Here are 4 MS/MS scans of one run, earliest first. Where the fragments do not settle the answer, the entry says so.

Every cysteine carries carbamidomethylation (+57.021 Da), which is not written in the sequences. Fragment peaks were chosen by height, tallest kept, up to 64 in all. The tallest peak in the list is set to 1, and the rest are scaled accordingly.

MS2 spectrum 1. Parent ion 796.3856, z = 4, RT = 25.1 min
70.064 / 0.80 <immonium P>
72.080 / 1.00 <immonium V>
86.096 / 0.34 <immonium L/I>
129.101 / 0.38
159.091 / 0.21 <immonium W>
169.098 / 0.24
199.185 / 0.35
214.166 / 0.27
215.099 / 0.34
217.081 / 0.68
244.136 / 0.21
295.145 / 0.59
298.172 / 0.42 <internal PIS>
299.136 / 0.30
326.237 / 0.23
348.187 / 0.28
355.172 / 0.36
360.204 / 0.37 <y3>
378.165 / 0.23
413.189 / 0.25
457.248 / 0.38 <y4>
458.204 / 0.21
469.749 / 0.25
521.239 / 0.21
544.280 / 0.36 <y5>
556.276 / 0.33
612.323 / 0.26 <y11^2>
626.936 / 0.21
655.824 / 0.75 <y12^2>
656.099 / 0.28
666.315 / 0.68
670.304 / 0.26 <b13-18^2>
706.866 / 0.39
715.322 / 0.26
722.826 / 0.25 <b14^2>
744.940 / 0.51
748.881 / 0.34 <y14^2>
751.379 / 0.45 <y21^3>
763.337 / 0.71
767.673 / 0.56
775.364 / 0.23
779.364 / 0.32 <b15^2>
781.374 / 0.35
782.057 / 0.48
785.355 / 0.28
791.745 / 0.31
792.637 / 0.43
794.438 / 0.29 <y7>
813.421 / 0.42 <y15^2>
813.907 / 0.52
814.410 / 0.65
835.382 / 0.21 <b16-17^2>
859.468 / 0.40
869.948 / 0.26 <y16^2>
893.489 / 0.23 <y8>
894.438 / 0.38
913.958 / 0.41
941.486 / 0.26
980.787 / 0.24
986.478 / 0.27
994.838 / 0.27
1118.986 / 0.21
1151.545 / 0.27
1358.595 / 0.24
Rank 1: GAVDCGWGKPISESLESVSLGCVHISPANR - strong, 90%

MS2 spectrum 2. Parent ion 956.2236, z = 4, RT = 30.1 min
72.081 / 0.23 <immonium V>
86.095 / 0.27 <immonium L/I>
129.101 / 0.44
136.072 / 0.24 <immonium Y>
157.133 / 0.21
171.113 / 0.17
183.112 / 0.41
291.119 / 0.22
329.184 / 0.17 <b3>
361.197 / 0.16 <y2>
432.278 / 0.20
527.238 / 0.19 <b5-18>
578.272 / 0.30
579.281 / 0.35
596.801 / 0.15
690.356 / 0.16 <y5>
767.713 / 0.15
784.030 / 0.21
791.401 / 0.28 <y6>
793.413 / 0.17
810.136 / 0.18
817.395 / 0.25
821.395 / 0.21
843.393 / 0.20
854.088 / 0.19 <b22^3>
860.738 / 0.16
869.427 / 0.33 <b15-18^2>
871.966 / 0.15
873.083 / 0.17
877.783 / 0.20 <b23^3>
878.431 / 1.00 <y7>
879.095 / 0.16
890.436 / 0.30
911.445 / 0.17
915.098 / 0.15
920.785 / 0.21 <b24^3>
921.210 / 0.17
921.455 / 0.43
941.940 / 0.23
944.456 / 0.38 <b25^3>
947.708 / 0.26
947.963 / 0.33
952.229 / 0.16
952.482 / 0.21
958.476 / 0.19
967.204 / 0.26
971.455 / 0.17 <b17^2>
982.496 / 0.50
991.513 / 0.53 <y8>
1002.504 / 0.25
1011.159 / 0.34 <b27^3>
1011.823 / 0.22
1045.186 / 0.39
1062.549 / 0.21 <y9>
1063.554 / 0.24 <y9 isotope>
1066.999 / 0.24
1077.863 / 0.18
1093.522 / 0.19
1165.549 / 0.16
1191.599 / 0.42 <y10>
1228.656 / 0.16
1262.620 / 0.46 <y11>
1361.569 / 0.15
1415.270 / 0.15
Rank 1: AEKSEEYAEQLHVQLADKDLYVAEALSTLESWR - strong, 90%

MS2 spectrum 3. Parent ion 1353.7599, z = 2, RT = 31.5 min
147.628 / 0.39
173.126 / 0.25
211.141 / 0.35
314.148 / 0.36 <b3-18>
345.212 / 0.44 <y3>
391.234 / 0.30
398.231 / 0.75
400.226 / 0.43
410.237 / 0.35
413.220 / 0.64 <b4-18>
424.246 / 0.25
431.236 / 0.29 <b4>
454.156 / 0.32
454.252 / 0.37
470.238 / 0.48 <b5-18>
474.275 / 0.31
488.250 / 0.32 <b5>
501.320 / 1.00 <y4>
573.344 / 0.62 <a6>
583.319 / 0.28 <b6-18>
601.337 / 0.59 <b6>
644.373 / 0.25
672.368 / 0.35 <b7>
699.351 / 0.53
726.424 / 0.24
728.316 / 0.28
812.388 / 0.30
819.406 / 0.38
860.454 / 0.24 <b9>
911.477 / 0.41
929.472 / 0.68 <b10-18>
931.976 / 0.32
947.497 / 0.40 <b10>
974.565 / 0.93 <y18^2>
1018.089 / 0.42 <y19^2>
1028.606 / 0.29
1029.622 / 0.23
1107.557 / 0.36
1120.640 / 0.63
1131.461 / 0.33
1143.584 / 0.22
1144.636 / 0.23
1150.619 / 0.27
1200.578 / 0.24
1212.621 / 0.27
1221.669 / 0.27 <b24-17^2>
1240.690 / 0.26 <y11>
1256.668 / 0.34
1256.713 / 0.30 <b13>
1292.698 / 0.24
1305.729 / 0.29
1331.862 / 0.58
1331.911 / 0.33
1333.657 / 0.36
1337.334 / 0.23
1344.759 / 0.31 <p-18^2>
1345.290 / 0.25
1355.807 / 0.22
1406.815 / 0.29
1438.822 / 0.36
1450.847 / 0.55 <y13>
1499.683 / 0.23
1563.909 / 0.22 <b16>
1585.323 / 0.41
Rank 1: MVTVGIASTSPVLPLPDVMLLARPTK - strong, 90%

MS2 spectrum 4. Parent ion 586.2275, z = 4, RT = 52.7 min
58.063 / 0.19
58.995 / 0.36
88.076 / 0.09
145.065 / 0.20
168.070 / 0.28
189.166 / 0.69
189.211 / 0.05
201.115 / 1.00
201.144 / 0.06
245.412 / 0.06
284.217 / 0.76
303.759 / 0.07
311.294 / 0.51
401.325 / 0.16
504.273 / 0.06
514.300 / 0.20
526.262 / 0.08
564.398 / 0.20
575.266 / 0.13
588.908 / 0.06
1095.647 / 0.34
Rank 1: no confident match

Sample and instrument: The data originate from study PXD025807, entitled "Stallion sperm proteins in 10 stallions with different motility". The specimen is from Equus caballus. Conditions of this sample: material: spermatozoa; method: reversed-phase UHPLC, positive ESI, Q-TOF, auto MS/MS, label-free. Proteins were cut into peptides with trypsin. For these spectra the fragmentation method was CID.